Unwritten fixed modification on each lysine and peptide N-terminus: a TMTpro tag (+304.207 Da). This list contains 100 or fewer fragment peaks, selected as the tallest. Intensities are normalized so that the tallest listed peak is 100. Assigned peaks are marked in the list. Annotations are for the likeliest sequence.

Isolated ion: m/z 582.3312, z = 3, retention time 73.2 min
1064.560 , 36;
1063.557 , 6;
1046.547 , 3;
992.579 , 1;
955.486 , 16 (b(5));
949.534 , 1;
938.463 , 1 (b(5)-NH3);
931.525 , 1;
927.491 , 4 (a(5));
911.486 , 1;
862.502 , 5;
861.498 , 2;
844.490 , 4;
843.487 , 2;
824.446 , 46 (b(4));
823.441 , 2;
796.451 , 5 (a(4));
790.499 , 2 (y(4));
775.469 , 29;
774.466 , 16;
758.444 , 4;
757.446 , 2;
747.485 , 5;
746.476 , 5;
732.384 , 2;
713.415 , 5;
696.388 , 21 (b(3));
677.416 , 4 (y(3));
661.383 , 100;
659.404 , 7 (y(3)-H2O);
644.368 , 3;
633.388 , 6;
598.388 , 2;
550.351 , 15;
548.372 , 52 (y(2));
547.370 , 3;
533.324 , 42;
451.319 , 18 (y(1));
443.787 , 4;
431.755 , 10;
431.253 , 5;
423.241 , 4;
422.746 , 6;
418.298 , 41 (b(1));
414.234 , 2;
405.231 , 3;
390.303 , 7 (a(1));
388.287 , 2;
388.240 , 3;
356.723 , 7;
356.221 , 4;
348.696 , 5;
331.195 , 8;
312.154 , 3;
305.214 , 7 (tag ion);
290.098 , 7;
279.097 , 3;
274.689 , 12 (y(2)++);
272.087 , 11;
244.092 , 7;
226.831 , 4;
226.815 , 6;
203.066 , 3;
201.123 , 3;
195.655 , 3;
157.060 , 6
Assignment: LYDQMLEPK
Probability: 95%
Modified residues: only the fixed ones | Elemental formula: C67[13C]14H131N13[15N]4O22S | Mass error: -0.5 ppm | Cleavages seen: 7 of 8 | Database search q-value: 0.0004

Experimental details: Cleaved with trypsin. Mass spectrometer: Orbitrap Fusion Lumos.